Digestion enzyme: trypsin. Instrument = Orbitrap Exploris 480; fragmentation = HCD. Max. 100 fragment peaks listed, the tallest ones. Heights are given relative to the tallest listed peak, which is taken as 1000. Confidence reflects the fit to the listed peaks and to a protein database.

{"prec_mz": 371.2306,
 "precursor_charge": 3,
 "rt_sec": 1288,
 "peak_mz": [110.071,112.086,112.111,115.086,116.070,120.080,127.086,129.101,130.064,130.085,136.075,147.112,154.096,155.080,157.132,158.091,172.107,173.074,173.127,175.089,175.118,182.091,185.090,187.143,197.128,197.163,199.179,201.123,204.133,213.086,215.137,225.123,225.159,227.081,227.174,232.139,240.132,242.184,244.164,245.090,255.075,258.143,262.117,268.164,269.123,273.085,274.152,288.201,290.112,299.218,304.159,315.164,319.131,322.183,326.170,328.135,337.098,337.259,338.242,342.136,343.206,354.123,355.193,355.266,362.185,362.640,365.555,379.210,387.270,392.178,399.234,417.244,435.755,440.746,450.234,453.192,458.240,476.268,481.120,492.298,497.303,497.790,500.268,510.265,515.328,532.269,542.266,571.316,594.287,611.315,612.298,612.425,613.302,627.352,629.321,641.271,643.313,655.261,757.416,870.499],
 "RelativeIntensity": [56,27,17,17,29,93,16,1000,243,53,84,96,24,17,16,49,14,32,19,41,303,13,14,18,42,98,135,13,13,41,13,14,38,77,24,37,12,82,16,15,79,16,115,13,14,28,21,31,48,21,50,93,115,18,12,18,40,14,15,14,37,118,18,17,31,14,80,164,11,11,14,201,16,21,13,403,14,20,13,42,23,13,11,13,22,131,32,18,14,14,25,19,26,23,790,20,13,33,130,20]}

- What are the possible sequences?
  #1 KLLKPDIER - 0.99

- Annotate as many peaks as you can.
  112.086: imm(R-NH3) | 158.091: y1-NH3 | 175.118: y1 | 225.159: b2-NH3 | 242.184: b2 | 304.159: y2 | 315.164: y5^2+ | 326.170: PDI internal | 337.259: b3-H2O | 338.242: b3-NH3 | 355.266: b3 | 365.555: p-NH3^3+ | 379.210: y6^2+ | 399.234: y3-H2O | 417.244: y3 | 435.755: y7^2+ | 492.298: y8^2+ | 532.269: y4 | 611.315: y5-H2O | 612.298: y5-NH3 | 629.321: y5 | 757.416: y6 | 870.499: y7

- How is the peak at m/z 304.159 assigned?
  The m/z 304.159 peak is y2, meaning the last 2 residues (ER), charge 1+.

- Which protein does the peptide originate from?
  Transcription elongation factor, mitochondrial (TEFM, Q96QE5), residues 153 to 161.